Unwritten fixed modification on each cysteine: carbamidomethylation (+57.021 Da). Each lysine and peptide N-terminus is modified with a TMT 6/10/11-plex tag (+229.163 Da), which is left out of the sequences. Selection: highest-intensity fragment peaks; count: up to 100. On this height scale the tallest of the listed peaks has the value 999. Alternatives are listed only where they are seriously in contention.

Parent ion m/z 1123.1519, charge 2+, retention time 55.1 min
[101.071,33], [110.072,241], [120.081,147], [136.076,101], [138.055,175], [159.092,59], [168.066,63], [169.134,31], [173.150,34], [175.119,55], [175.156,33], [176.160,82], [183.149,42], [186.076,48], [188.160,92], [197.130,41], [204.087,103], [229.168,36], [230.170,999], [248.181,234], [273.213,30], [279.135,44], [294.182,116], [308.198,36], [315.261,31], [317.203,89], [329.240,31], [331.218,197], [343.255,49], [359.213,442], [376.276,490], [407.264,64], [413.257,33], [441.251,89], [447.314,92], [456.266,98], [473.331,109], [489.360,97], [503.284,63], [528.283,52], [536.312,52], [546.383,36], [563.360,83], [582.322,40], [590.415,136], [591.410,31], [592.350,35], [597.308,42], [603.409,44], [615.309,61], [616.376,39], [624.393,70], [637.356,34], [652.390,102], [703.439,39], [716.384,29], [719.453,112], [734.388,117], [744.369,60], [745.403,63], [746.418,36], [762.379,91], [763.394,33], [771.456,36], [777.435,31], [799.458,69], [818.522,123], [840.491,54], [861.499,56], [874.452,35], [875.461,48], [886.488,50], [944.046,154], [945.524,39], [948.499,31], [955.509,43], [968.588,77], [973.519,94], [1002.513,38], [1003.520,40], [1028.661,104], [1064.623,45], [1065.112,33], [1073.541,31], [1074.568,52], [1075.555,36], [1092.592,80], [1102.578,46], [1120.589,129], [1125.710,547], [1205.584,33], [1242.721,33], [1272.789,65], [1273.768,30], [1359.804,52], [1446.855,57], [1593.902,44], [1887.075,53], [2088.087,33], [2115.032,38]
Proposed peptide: EPPVFSSFPPIVETLK
Certainty: 0.99
Modifications: only the fixed ones; Formula: C102[13C]8H171N19[15N]2O28; Explained intensity: 59%; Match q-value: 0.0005; Order not shown by the fragments: P3-V4, P10-I11
Labelled peaks:
120.081: Imm-F
230.170: tag ion
294.182: internal-PPV
308.198: internal-PPI
331.218: a1+
359.213: b1+
376.276: y1+
407.264: internal-PPIV
441.251: internal-PPVF
456.266: b2+
489.360: y2+
528.283: internal-PPVFS
536.312: internal-PPIVE
563.360: y8++
590.415: y3+
624.393: a4+
637.356: internal-PPIVET
652.390: b4+
719.453: y4+
771.456: a5+
799.458: b5+
818.522: y5+
886.488: b6+
944.046: y15++
945.524: a7+
955.509: b7-H2O+
973.519: b7+
1028.661: y7+
1092.592: a8+
1102.578: b8-H2O+
1120.589: b8+
1125.710: y8+
1272.789: y9+
1359.804: y10+
1446.855: y11+
1593.902: y12+
1887.075: y15+

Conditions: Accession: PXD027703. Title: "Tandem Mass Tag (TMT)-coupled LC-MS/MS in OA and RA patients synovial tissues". The material is from Homo sapiens. Quantitative proteomics comparing synovial tissue from rheumatoid arthritis and osteoarthritis patients undergoing joint replacement. Patient samples were pooled into three groups per disease, TMT-labelled, combined into one multiplex and fractionated by high pH reversed phase; each run is one fraction of the mixed sample. Recorded for this sample: run type: fraction series; material: synovial tissue; mixed groups: rheumatoid arthritis pools and osteoarthritis pools; extract: high pH reversed-phase peptide fraction. Digestion was done with trypsin. Fragmentation by HCD; spectra measured on Q Exactive.